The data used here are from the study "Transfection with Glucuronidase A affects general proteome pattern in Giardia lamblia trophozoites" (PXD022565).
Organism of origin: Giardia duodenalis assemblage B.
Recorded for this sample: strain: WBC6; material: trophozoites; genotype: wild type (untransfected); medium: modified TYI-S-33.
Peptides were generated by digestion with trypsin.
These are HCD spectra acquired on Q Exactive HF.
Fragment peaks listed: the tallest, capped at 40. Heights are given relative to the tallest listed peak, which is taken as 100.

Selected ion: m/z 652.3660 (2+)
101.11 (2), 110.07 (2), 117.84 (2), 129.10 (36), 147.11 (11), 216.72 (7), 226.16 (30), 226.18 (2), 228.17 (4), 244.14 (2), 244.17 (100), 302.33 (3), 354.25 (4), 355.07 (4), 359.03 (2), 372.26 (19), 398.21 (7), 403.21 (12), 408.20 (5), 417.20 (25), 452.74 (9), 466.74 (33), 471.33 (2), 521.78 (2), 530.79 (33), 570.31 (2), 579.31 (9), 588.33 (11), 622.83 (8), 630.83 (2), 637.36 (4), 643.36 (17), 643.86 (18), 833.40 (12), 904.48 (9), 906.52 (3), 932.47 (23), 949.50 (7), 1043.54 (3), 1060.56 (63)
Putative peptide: SPGRPNSHVKPK (fairly confident)
Mods: none
Molecular formula: C56H94N20O16
Precursor error: +1.4 ppm
Bonds covered: 5 of 11
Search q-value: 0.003
Protein: LSU ribosomal protein L18E (QR46_4298, A0A132NNS1)
Annotation: y1 +K at 147.11 | y2 +P at 244.17 | y3 +K at 372.26 | y4 +V at 471.33 | y8 at 906.52 | b4 at 398.21 | b8 at 833.40 | b8 2+ at 417.20 | b9 +V at 932.47 | b9 2+ at 466.74 | b10 +K at 1060.56 | b10 2+ at 530.79 | b11 2+ +P at 579.31 | y1-H2O at 129.10 | y2-H2O at 226.16 | y3-H2O at 354.25 | b8-H2O 2+ at 408.20 | b10-NH3 at 1043.54 | b10-H2O 2+ at 521.78 | b11-H2O 2+ at 570.31 | a9 at 904.48 | p-H2O 2+ at 643.36 | p-NH3 2+ at 643.86 | internal-VK at 228.17 | immonium K at 101.11 | immonium H at 110.07